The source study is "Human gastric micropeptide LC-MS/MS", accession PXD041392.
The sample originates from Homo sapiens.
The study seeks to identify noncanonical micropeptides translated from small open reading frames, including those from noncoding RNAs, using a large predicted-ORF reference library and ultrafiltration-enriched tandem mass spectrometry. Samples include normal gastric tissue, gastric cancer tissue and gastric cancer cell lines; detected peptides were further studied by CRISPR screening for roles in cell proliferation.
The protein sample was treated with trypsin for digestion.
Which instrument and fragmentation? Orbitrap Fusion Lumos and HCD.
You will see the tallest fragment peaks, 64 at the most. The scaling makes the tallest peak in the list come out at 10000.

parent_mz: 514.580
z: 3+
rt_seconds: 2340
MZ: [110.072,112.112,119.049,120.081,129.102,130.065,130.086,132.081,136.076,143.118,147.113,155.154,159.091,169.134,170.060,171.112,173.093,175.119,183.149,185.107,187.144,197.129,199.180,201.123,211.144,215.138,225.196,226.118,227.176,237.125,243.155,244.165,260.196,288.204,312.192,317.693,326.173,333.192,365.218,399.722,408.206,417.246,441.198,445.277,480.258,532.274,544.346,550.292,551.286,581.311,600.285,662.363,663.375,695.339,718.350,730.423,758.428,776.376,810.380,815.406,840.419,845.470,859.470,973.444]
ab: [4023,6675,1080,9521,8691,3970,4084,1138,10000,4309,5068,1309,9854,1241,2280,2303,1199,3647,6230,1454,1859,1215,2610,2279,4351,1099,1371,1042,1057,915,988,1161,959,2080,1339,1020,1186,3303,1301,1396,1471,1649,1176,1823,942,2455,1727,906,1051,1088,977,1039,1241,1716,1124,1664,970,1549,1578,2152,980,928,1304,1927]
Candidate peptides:
* [+26.0157]-IADDKYNDTFWK [highly likely]
Calculated monoisotopic mass: 1540.7198 Da
Intensity explained: 50%
Cleavages seen: 9 of 11
From protein: Endoplasmin (HSP90B1, P14625)
Measured neutral mass: 1540.718 Da
What each peak is: 136.076 = imm. Y | 159.091 = imm. W | 120.081 = imm. F | 129.102 = y1-H2O+ | 112.112 = a1+ | 183.149 = a2+ | 147.113 = y1+ | 211.144 = b2+ | 130.086 = y1-NH3+ | 333.192 = y2+ | 973.444 = y7+ | 810.380 = y6+ | 326.173 = b3+ | 441.198 = b4+ | 581.311 = y4+ | 551.286 = b5-H2O+ | 480.258 = y3+